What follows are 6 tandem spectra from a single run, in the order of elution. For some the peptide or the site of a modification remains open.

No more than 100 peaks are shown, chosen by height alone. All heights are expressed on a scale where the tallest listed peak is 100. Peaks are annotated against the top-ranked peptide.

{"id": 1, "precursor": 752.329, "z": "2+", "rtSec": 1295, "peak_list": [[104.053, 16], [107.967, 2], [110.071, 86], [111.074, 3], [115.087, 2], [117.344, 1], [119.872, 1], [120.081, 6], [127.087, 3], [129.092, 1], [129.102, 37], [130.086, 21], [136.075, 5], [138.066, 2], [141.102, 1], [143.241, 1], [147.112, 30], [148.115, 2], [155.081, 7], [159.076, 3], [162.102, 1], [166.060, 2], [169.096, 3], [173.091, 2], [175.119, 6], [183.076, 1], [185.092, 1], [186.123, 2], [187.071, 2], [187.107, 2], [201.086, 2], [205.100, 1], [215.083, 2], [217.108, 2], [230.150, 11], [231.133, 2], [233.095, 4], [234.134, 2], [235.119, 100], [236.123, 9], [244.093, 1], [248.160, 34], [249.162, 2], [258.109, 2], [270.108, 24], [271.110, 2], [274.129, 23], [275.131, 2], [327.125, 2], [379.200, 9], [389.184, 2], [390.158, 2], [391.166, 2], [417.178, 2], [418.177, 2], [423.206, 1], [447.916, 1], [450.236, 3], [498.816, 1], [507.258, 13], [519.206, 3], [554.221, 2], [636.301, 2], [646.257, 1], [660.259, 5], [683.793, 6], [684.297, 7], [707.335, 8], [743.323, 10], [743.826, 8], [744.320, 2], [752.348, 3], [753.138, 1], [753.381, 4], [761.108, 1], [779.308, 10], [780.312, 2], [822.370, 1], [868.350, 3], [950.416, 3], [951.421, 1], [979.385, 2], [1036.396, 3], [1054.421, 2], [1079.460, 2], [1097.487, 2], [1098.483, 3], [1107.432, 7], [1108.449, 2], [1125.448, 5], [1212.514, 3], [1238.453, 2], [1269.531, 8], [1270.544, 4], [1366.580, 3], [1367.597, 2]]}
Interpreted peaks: y1 +K 147.112 | y2 +T 248.160 | y3 +M 379.200 | y4 +A 450.236 | y5 +G 507.258 | y6 +Q(deam) 636.301 | y7 +A 707.335 | y8 +D 822.370 | y10 +GA 950.416 | y11 +F 1097.487 | y12 +D 1212.514 | y13 +G 1269.531 | y14 +P 1366.580 | y14 2+ 683.793 | b2 +HP 235.119 | b9 868.350 | b11 +Q(deam)G 1054.421 | b12 +A 1125.448 | y1-H2O 129.102 | y1-NH3 130.086 | y2-H2O 230.150 | y2-NH3 231.133 | b2-H2O 217.108 | b3-H2O 274.129 | b8-H2O 779.308 | b8-H2O 2+ 390.158 | b10-H2O 979.385 | b11-H2O 1036.396 | b11-NH3 2+ 519.206 | b12-H2O 1107.432 | b12-H2O 2+ 554.221 | precursor-H2O 2+ 743.323 | int PG-CO 127.087 | int PG 155.081 | int AD-CO 159.076 | int AQ(deam)-CO 173.091 | int AD 187.071 | int AQ(deam) 201.086 | int MT-CO 205.100 | int MT-H2O 215.083 | int MT 233.095 | int GAD 244.093 | int ADA 258.109 | int PGD 270.108 | int PGDF 417.178 | imm(M) 104.053 | imm(H) 110.071 | imm(F) 120.081 | imm(H) isotope 111.074 | y1 isotope 148.115 | b2 isotope 236.123 | y2 isotope 249.162 | int PGD isotope 271.110 | b3-H2O isotope 275.131 | y14 2+ isotope 684.297 | precursor-H2O 2+ isotope 743.826 | b8-H2O isotope 780.312 | y10 isotope 951.421 | y11 isotope 1098.483 | y13 isotope 1270.544
Putative peptide: HPGDFGADAQ(deam)GAMTK
Reliability: very high, 99%
Competing matches: -
Formula: C63H94N18O23S

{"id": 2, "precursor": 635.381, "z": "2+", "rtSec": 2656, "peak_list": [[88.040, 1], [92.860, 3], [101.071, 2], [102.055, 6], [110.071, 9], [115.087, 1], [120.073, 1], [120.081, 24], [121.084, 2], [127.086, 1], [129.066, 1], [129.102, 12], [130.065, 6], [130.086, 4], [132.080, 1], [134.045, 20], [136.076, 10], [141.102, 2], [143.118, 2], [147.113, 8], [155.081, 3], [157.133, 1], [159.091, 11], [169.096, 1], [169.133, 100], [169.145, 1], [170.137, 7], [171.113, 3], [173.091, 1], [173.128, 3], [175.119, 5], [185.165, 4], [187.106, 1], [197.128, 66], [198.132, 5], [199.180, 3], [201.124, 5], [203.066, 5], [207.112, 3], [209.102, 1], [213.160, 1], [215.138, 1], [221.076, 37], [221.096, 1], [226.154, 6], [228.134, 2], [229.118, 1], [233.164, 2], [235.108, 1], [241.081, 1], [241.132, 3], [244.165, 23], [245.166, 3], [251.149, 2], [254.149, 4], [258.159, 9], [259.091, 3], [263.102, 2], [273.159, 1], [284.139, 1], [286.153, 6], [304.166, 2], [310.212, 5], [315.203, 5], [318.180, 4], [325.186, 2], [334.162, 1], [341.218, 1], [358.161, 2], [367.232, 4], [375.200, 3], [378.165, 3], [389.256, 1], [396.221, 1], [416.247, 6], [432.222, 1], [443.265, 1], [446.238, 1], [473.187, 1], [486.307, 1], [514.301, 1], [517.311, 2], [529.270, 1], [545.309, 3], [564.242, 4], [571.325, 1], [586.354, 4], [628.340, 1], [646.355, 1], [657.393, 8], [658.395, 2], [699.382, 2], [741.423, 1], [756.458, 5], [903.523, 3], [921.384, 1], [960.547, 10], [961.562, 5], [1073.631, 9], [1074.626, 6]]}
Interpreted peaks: y1 +K 147.113 | y2 +P 244.165 | y3 +A 315.203 | y4 +T 416.247 | y6 +GL 586.354 | y7 +A 657.393 | y8 +V 756.458 | y9 +F 903.523 | y10 +G 960.547 | y11 +I 1073.631 | b2 +PV 197.128 | b3 +I 310.212 | b4 +G 367.232 | b5 +F 514.301 | b8 +VAG 741.423 | y1-H2O 129.102 | y1-NH3 130.086 | y2-H2O 226.154 | y9-H2O 2+ 443.265 | a2 169.133 | a5 486.307 | int AG-CO 101.071 | int AG 129.066 | int AP-CO 141.102 | int IG-CO 143.118 | int TA-H2O 155.081 | int AP 169.096 | int IG 171.113 | int TA 173.091 | int VI-CO 185.165 | int VI 213.160 | int LT 215.138 | int VAG 228.134 | int GFV 304.166 | int IGF 318.180 | int VAGL 341.218 | int GFVA 375.200 | imm(F) 120.081 | imm(F) isotope 121.084 | a2 isotope 170.137 | b2 isotope 198.132 | y2 isotope 245.166 | y7 isotope 658.395 | y11 isotope 1074.626
Putative peptide: PVIGFVAGLTAPK
Reliability: very high, 99%
Competing matches: -
Formula: C61H100N14O15

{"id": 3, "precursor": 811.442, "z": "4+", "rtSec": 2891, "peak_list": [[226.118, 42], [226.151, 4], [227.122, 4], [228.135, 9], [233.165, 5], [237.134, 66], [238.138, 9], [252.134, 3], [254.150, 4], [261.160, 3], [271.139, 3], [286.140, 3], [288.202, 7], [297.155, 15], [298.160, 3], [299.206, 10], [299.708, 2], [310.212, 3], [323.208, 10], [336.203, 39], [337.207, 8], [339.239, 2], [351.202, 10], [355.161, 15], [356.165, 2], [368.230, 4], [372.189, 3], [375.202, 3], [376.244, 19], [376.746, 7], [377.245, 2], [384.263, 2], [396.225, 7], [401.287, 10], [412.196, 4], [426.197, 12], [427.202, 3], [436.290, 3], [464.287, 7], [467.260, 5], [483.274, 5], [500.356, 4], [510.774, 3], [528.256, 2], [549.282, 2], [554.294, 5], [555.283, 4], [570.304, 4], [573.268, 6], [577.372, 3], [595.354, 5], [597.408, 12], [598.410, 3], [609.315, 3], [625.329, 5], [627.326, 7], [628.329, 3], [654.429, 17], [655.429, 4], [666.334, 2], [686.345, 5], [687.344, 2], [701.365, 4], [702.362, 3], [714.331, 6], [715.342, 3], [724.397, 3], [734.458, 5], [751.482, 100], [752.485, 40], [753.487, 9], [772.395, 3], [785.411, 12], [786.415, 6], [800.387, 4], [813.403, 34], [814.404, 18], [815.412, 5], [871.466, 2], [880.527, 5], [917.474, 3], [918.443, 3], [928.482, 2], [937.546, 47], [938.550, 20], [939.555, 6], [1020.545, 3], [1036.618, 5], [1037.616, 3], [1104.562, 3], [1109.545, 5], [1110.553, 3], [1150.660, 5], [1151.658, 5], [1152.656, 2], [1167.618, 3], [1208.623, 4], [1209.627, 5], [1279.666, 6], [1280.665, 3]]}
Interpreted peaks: y2 +VR(me) 288.202 | y3 +L 401.287 | y4 +V 500.356 | y5 +P 597.408 | y5 2+ 299.206 | y6 +G 654.429 | y7 +P 751.482 | y7 2+ 376.244 | y8 +E 880.527 | y9 +G 937.546 | y3-NH3 384.263 | y7-NH3 734.458 | int PGP 252.134 | int GPV 254.150 | int PQA 297.155 | int PVL 310.212 | int PGPV 351.202 | int AGEP 355.161 | int FLN 375.202 | int PQAV 396.225 | int WPQ 412.196 | int PGPVL 464.287 | int PQAVA 467.260 | int PQA isotope 298.160 | y5 2+ isotope 299.708 | int AGEP isotope 356.165 | y7 2+ isotope 376.746 | y7 2+ 2nd isotope 377.245 | y5 isotope 598.410 | y6 isotope 655.429 | y7 isotope 752.485 | y7 2nd isotope 753.487 | y9 isotope 938.550 | y9 2nd isotope 939.555
Putative peptide: IHVFSAWPQAVANPRVSFLNAGEPGPVLVR(me)
Reliability: low, 40%
Competing matches: -

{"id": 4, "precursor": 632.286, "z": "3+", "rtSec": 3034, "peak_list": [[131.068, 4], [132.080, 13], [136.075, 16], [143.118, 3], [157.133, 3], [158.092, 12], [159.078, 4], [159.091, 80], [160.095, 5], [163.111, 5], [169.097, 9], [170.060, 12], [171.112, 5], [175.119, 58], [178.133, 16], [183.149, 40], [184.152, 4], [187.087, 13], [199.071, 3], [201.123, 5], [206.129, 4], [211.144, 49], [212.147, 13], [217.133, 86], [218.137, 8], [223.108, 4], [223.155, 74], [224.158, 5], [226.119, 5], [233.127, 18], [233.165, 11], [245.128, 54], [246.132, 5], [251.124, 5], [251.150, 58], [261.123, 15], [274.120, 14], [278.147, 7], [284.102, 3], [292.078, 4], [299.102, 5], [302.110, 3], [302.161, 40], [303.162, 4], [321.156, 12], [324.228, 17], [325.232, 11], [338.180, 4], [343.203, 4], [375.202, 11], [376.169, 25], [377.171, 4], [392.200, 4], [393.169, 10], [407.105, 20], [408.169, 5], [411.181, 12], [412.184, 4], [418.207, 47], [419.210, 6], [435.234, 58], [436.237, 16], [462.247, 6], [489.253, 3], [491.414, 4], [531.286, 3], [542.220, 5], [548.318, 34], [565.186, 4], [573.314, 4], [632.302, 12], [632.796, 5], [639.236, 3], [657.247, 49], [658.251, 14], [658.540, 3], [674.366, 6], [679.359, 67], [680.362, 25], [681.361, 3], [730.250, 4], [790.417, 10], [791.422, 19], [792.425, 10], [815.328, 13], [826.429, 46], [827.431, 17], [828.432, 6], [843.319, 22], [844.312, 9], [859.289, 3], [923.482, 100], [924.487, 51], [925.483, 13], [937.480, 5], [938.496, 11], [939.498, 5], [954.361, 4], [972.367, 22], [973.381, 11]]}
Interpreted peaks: y1 +R 175.119 | y2 +Y 338.180 | y3 +P 435.234 | y4 +L 548.318 | y5 +M 679.359 | y6 +F 826.429 | y7 +P 923.482 | y7 2+ 462.247 | b2 +HI 251.150 | b3 +C(cam) 411.181 | b4 +M 542.220 | b5 +D 657.247 | b6 +W 843.319 | b7 +E 972.367 | y1-NH3 158.092 | y2-NH3 321.156 | y3-NH3 418.207 | y4-NH3 531.286 | b3-H2O 393.169 | b5-H2O 639.236 | b7-H2O 954.361 | a2 223.155 | a6 815.328 | int LP-CO 183.149 | int LP 211.144 | int PF-CO 217.133 | int PY-CO 233.127 | int PF 245.128 | int PY 261.123 | int IC(cam) 274.120 | int C(cam)M 292.078 | int PFM 376.169 | int FML 392.200 | int C(cam)MD 407.105 | int PFML 489.253 | imm(Y) 136.075 | imm(W) 159.091 | imm(W) isotope 160.095 | int LP-CO isotope 184.152 | int LP isotope 212.147 | int PF-CO isotope 218.137 | a2 isotope 224.158 | int PF isotope 246.132 | int PFM isotope 377.171 | b3 isotope 412.184 | y3-NH3 isotope 419.210 | y3 isotope 436.237 | b5 isotope 658.251 | y5 isotope 680.362 | y5 2nd isotope 681.361 | y6 isotope 827.431 | y6 2nd isotope 828.432 | y7 isotope 924.487 | y7 2nd isotope 925.483
Putative peptide: HIC(cam)MDWEPFMLPYR
Reliability: very high, 99%
Competing matches: -
Formula: C87H123N21O21S3

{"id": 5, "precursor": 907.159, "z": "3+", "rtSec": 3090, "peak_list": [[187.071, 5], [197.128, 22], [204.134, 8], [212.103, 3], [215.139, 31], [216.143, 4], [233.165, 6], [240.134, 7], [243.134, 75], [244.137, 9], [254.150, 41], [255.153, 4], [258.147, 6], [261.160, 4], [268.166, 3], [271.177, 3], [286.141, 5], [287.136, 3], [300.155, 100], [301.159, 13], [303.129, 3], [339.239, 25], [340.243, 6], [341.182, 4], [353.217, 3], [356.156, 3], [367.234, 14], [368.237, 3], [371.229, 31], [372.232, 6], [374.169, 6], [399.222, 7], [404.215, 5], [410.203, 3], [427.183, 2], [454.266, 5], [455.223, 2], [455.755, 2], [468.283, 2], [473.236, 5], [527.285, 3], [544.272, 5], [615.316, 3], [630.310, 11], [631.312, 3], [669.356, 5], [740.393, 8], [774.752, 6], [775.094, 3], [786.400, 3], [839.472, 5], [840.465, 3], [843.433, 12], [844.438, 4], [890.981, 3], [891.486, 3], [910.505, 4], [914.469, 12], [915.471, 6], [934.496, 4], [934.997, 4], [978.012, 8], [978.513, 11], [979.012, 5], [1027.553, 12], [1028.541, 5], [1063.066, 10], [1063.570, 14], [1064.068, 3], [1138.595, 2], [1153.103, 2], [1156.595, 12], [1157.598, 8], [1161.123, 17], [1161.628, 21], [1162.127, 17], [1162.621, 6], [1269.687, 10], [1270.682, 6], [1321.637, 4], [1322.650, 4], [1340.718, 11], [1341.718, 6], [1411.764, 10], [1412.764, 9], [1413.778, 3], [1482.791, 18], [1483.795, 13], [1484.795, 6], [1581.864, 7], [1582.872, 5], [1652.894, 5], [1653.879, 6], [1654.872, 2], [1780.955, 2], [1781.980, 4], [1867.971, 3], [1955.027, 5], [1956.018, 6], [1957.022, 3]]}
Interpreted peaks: no assignments
Putative peptide: unknown

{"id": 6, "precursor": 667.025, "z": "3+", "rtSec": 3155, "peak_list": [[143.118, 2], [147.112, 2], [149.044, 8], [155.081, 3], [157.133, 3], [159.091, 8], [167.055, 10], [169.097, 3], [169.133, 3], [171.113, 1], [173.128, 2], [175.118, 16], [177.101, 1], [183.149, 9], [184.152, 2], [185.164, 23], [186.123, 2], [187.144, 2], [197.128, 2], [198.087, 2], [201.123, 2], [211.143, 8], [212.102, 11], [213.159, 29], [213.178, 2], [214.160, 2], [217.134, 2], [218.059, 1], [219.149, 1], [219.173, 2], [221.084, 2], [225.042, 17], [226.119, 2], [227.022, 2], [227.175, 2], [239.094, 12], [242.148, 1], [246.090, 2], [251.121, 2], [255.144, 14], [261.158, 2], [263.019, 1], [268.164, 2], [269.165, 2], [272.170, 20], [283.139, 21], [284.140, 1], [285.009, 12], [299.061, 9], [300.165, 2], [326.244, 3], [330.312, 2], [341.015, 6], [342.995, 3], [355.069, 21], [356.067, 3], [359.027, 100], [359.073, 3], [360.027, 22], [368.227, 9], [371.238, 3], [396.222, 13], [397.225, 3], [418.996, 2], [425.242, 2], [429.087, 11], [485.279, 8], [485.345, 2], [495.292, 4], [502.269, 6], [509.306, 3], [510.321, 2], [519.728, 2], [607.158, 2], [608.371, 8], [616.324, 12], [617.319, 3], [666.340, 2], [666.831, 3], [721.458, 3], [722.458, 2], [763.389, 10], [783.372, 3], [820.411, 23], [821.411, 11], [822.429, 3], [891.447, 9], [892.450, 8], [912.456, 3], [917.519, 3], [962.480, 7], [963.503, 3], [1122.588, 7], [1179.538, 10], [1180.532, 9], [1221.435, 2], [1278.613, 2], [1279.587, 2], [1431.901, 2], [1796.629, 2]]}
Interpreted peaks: y1 +R 175.118 | y2 +P 272.170 | y3 +V 371.238 | y3 2+ 186.123 | y4 +N 485.279 | y5 +M 616.324 | y6 +F 763.389 | y7 +G 820.411 | y8 +A 891.447 | y12 1278.613 | b2 +LV 213.159 | b3 +L 326.244 | b7 608.371 | b8 +L 721.458 | y2-NH3 255.144 | a2 185.164 | int PGG 212.102 | int GAL 242.148 | int LPG 268.164 | int PGGA 283.139 | int PGGAL 396.222 | int PGGALL 509.306 | b2 isotope 214.160 | int PGGA isotope 284.140 | int PGGAL isotope 397.225 | b8 isotope 722.458 | y7 isotope 821.411 | y8 isotope 892.450
Putative peptide: LVLPGGALLGC(cam)GAGFMNVPR
Reliability: moderate, 75%
Competing matches: -

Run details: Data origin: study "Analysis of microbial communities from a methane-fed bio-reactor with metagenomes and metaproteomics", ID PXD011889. Microbial communities from a methane-fed bioreactor using selenate as the electron acceptor were studied to link community members to methane oxidation and selenate reduction. Metagenomes from biological replicates served as the protein database for metaproteomic detection of expressed proteins. Sample conditions: organism: bioreactor microbial community (Methylocystis, Pseudoxanthomonas, Meiothermus); treatment: methane with selenate as electron acceptor. The protease used was trypsin. Peptides were fragmented with HCD and the spectra were recorded on Q Exactive Plus.